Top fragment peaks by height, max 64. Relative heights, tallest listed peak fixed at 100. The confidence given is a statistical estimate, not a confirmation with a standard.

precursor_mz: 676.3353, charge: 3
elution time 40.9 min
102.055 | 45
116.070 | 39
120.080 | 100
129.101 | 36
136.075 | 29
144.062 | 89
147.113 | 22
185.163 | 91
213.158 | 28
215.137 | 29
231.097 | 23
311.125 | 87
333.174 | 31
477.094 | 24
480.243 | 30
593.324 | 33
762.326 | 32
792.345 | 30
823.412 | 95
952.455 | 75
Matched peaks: {"y1": 147.113, "y3": 333.174, "y4": 480.243, "y5": 593.324, "y7": 823.412, "y8": 952.455, "b2": 213.158, "b7": 762.326, "y1-H2O": 129.101, "a2": 185.163, "ET internal": 231.097, "E immonium": 102.055, "F immonium": 120.080}
Proposed sequence: VLSDMSELSLETELFGEK - fairly high, 90%
Chemical formula: C88H143N19O33S
Monoisotopic mass: 2025.9816 Da
Matched intensity: 66%
Bonds covered: 8 of 17
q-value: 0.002
Protein match: L-lactate dehydrogenase (lldD, Q9KKW6)
Position in protein: 51-68
Neutral mass: 2025.984 Da
Residues whose order the peaks leave open: V1-L2, S3-E7, L8-L10, T12-E13, G16-E17

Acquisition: Sampled organism(s): Vibrio cholerae O1 biovar El Tor str. N16961. Anti-FLAG co-immunoprecipitation from mid-log LB cultures; SP3 cleanup, reduction, alkylation, trypsin digestion; nanoLC on Acclaim PepMap C18 (50 cm) coupled to Q Exactive Plus; Proteome Discoverer SequestHT search. Proteins were subjected to digestion with trypsin. Instrument and fragmentation method: Q Exactive Plus, HCD.